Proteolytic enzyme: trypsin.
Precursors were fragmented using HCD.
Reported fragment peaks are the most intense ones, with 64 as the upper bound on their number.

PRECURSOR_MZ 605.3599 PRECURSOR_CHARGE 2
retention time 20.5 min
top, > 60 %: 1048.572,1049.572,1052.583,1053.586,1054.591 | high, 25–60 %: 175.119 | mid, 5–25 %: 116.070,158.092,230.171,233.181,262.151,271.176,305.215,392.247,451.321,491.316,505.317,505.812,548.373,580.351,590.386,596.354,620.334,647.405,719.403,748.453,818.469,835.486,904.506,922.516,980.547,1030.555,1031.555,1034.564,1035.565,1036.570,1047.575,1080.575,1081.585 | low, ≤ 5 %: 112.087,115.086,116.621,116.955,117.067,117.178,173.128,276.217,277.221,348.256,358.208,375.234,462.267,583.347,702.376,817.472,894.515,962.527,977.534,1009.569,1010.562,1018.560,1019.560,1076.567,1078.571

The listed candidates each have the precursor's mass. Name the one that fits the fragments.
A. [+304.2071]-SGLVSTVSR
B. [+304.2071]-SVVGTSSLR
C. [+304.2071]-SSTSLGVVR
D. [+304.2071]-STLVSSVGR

Choose B, [+304.2071]-SVVGTSSLR.

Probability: 99%
Matched peaks: 112.087 is R-NH3 immonium | 158.092 is y_1-NH3 | 175.119 is y_1 | 271.176 is y_2-NH3 | 305.215 is whole tag | 358.208 is y_3-NH3 | 375.234 is y_3 | 392.247 is b_1 | 462.267 is y_4 | 491.316 is b_2 | 590.386 is b_3 | 596.354 is precursor-H2O²⁺ | 620.334 is y_6 | 647.405 is b_4 | 702.376 is y_7-NH3 | 719.403 is y_7 | 748.453 is b_5 | 817.472 is b_6-H2O | 818.469 is y_8 | 835.486 is b_6 | 894.515 is a_7 | 904.506 is b_7-H2O | 922.516 is b_7